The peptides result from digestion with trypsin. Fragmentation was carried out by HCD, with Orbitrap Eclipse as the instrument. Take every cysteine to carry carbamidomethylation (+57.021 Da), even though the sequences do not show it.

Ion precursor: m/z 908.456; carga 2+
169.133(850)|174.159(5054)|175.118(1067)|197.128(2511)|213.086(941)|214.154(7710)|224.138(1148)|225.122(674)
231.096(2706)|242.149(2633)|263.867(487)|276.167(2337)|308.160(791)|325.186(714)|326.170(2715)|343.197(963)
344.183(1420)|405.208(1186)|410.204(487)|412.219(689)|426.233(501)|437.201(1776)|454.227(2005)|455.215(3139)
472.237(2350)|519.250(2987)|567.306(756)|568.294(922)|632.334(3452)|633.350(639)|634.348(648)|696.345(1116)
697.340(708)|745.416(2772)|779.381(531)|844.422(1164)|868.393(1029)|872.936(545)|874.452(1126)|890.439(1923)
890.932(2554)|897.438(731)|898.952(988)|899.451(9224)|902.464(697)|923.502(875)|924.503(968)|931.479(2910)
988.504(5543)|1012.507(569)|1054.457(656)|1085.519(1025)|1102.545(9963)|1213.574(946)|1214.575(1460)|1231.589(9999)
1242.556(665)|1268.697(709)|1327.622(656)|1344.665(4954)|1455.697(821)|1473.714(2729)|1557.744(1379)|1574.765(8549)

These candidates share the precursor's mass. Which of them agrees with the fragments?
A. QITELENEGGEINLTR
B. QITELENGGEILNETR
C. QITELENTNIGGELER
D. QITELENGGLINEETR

Choose B, QITELENGGEILNETR. Per candidate, the matched b and y ions number 13 for A, 18 for B, 11 for C and 15 for D.

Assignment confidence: almost certain
Labelled peaks: 175.118 is y1; 213.086 is internal TE-H2O; 214.154 is a2; 224.138 is b2-H2O; 225.122 is b2-NH3; 231.096 is internal TE; 242.149 is b2; 276.167 is y2; 325.186 is b3-H2O; 326.170 is b3-NH3; 343.197 is b3; 344.183 is internal ITE; 405.208 is y3; 454.227 is b4-H2O; 455.215 is b4-NH3; 472.237 is b4; 519.250 is y4; 567.306 is b5-H2O; 568.294 is b5-NH3; 632.334 is y5; 696.345 is b6-H2O; 697.340 is b6-NH3; 745.416 is y6; 779.381 is y14-NH3^2+; 844.422 is y15^2+; 868.393 is b8-NH3; 874.452 is y7; 899.451 is prec-H2O^2+; 931.479 is y8; 988.504 is y9; 1054.457 is b10-NH3; 1085.519 is y10-NH3; 1102.545 is y10; 1213.574 is y11-H2O; 1214.575 is y11-NH3; 1231.589 is y11; 1344.665 is y12; 1455.697 is y13-H2O; 1473.714 is y13; 1557.744 is y14-NH3; 1574.765 is y14